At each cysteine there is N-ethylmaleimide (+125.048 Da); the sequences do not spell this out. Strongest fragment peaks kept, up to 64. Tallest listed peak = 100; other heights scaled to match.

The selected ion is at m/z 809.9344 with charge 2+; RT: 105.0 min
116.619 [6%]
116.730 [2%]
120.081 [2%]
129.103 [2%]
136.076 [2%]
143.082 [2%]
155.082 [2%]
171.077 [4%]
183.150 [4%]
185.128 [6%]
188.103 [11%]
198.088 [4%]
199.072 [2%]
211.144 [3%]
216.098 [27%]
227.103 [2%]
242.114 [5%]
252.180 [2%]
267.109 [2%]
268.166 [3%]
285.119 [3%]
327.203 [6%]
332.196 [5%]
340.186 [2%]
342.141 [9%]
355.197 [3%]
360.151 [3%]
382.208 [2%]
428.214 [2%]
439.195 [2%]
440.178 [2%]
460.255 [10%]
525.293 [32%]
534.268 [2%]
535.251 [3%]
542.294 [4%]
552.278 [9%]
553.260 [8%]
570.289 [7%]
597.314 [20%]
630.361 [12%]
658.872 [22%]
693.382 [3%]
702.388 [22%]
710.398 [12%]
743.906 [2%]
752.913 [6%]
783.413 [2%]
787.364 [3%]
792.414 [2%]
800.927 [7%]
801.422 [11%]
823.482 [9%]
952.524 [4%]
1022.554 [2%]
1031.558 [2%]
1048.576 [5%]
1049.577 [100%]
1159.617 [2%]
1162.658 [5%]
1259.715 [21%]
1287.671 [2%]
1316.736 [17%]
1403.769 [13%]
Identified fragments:
120.081,immonium F
155.082,internal GP
183.150,internal PL-CO
185.128,y1
188.103,a2
198.088,b2-H2O
199.072,b2-NH3
211.144,internal PL
216.098,b2
227.103,internal PE
242.114,internal SGP
268.166,internal GPL
285.119,b3-H2O
332.196,y2
340.186,internal LPE
342.141,b4-H2O
355.197,internal SGPL
360.151,b4
439.195,b5-H2O
440.178,b5-NH3
460.255,y3
525.293,y8²⁺
542.294,a6
552.278,b6-H2O
553.260,b6-NH3
570.289,b6
597.314,y4
630.361,y10²⁺
658.872,y11²⁺
702.388,y12²⁺
710.398,y5
743.906,y13-H2O²⁺
752.913,y13²⁺
800.927,prec-H2O²⁺
801.422,prec-NH3²⁺
823.482,y6
952.524,y7
1022.554,b10
1031.558,y8-H2O
1049.577,y8
1159.617,b11
1162.658,y9
1259.715,y10
1287.671,b12
1316.736,y11
1403.769,y12
Rank 1: NTSGPLPEIIHQFR[+10.0083] [0.99]
PTMs: a heavy SILAC label on R14
Formula: C66[13C]6H113N17[15N]4O21
Explained intensity: 90%
Source protein: Dolichyl-diphosphooligosaccharide--protein glycosyltransferase subunit 2 (OstDelta, Q7K110)
Protein positions: 517-530
Protein's organism: Drosophila melanogaster
Measured neutral mass: 1617.854 Da
Residues the ladder does not order: none

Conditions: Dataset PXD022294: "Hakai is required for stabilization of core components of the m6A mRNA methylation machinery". Derived from Drosophila melanogaster. Sample conditions: strain: S2R+; material: cells; silac mix: Hakai knockdown (heavy) vs lacZ control knockdown (light), forward. Digestion enzyme: trypsin. Fragmentation by HCD; spectra measured on Q Exactive Plus.